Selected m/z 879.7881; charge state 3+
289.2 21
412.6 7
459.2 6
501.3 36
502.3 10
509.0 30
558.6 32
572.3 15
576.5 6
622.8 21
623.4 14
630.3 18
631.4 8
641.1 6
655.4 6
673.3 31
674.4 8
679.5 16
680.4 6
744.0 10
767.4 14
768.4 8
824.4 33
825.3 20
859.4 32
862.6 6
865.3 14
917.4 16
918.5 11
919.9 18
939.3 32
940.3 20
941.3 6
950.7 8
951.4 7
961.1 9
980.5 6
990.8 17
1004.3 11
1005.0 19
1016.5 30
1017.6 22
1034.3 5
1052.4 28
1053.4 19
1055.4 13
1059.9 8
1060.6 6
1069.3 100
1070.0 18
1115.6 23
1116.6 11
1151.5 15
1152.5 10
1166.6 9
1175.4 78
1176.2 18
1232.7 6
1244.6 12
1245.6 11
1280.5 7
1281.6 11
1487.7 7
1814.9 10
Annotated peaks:
- 289.2: y(3)
- 412.6: y(8)++
- 501.3: y(5)
- 502.3: y(5) M+1
- 509.0: b(7)++
- 558.6: b(8)++
- 572.3: b(3)
- 576.5: y(11)++
- 622.8: b(9)++
- 630.3: y(6)
- 631.4: y(6) M+1
- 641.1: y(12)++
- 655.4: b(4)-H2O
- 673.3: b(4)
- 674.4: b(4) M+1
- 679.5: b(10)++
- 744.0: b(11)++
- 767.4: y(7)
- 768.4: y(7) M+1
- 824.4: y(8)
- 825.3: y(8) M+1
- 917.4: b(6)
- 918.5: b(6) M+1
- 939.3: y(9)
- 940.3: y(9) M+1
- 1005.0: b(16)++
- 1016.5: b(7)
- 1017.6: b(7) M+1
- 1034.3: y(10)-H2O
- 1052.4: y(10)
- 1053.4: y(10) M+1
- 1069.3: b(17)++
- 1115.6: b(8)
- 1116.6: b(8) M+1
- 1151.5: y(11)
- 1152.5: y(11) M+1
- 1166.6: b(19)-NH3++ or b(19)-H2O++
- 1175.4: b(19)++
- 1244.6: b(9)
- 1245.6: b(9) M+1
- 1280.5: y(12)
Candidate: [TMT6plex]-DVQTPFVVELEVLDGHEPDGGR
Assignment confidence: 0.99
Formula: C113[13C]4H182N29[15N]O39
Monoisotopic mass: 2636.3285 Da
Precursor mass error: +5.3 ppm
Bonds covered: 15 of 21
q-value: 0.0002
From protein: Acyl-coenzyme A thioesterase 5 (Acot5, Q6Q2Z6)
Residues: 97-118
Stretches of unproven order: D1-Q3, P5-F6, P18-D19, G20-R22

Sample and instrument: The origin of the sample is Mus musculus. Enzymatic digestion was performed using trypsin. Peptides were fragmented with CID and the spectra were recorded on LTQ Orbitrap Velos. Fragments were measured at unit resolution, so match them within 0.5 m/z.